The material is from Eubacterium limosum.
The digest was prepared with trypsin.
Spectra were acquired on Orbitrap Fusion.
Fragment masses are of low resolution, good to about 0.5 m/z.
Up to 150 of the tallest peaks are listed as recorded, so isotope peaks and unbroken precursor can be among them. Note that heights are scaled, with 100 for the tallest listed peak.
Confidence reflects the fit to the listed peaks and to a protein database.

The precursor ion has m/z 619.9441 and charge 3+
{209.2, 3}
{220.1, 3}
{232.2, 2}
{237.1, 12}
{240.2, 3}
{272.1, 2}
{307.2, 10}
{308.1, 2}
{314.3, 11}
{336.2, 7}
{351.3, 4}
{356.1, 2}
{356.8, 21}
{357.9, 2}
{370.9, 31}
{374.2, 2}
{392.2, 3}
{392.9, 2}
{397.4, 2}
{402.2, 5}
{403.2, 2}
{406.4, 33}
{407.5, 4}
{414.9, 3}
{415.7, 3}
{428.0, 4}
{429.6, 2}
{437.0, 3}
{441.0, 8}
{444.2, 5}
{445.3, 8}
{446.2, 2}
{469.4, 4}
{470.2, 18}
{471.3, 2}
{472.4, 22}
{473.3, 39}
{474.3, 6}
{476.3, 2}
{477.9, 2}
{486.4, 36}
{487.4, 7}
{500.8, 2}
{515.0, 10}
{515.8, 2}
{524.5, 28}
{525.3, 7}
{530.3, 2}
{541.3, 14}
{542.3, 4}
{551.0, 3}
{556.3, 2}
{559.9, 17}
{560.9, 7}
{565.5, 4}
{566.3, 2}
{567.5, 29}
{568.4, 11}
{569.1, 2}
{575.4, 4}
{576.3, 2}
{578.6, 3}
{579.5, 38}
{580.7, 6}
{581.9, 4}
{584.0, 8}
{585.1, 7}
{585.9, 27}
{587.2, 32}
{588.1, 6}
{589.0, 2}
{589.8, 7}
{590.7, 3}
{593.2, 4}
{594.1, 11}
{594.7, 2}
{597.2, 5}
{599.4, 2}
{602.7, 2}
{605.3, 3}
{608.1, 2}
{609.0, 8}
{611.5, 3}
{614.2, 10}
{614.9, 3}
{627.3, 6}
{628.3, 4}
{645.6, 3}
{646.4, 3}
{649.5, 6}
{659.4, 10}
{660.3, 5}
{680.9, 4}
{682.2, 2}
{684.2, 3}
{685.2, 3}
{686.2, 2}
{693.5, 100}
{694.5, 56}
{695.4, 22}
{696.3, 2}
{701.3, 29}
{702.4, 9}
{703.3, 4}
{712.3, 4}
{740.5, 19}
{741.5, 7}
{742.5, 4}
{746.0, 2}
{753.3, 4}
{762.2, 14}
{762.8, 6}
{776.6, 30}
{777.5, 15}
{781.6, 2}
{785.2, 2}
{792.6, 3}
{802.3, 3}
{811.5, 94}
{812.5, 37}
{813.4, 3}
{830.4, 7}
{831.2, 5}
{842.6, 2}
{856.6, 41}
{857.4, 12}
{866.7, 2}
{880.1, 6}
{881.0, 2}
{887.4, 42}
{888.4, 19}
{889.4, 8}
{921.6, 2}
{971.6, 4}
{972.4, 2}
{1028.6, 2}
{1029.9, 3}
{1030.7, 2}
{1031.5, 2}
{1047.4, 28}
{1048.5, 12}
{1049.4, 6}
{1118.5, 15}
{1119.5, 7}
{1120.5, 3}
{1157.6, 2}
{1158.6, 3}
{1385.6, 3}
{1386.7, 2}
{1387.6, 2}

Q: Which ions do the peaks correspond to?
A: y12++ 693.5 | b8+ or y14++ 811.5 | y7+ 887.4 | b15++ 856.6 | b4+ 473.3 | b11++ 579.5 | b9++ 486.4 | b8++ 406.4 | y15+++ 587.2 | b7++ 370.9 | b14++ 776.6 | y5+ 701.3 | y8+ 1047.4 | y8++ 524.5 | b7+ 740.5 | y7+ isotope 888.4 | y3+ 470.2 | y9++ 559.9 | y9+ 1118.5 | y4+ 541.3 | y13++ 762.2 | b2+ or b4++ 237.1 | y8+ isotope 1048.5 | b6++ 314.3 | y2+ 307.2 | b12++ 659.4 | prec-H2O+++ 614.2 | b10++ 515.0 | y5+ isotope 702.4 | b3+ 336.2 | y9+ isotope 1119.5 | b7+ isotope 741.5 | y6+ 830.4 | b6+ 627.3 | b4+ isotope 474.3 | y4+ isotope 542.3 | b9+ 971.6 | a2+ 209.2 | y12+ 1385.6 | y3+ isotope 471.3 | b10+ 1028.6 | b9+ isotope 972.4 | y12+ isotope 1386.7 | b11+ 1157.6

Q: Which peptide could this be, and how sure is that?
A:
  VHVHPGIAC[Carbamidomethyl]GEC[Carbamidomethyl]AYC[Carbamidomethyl]K [firm, 99%]

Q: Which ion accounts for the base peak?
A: At m/z 693.5 the ion is y12++, which denotes the last 12 residues (PGIACGECAYCK), charge 2+.

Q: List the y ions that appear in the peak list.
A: y2, y3, y4, y5, y6, y7, y8, y9, y12, y13 and y15.

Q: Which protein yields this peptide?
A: Enoyl reductase (ER) domain-containing protein (B2M23_15330, A0AAC9QWA1), residues 81 to 96.

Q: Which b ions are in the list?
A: b3, b4, b6, b7, b8, b9, b10, b11, b12, b14 and b15.